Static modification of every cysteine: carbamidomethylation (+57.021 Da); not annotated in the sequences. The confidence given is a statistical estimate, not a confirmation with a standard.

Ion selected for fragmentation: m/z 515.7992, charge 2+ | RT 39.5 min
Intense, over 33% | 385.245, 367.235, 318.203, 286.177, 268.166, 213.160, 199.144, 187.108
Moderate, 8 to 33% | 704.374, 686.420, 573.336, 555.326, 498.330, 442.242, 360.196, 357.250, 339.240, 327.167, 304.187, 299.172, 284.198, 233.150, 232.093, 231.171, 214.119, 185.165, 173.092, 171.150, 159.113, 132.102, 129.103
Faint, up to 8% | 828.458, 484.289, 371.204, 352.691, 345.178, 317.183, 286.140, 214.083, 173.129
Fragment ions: y1 = 132.102, b3-H2O = 214.083, b3 = 232.093, a4 = 317.183, b4-H2O = 327.167, b4 = 345.178, y4-NH3 = 385.245, y6 = 573.336, y7 = 686.420, b9 = 828.458
Shortlist:
  SGSLIGNKAAL (confidence 30%)
  SGSILGNKAAL (confidence 30%)
  GSSILDRAVI (confidence 25%)
  ISGSIQKNAL (confidence 10%)

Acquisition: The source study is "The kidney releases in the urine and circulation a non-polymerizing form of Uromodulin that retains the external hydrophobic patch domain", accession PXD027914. Material from Homo sapiens was analysed. Sample details: method: Orbitrap Fusion Lumos, chymotrypsin digest, EThcD. Enzyme used for proteolysis: chymotrypsin. The fragments were produced by HCD.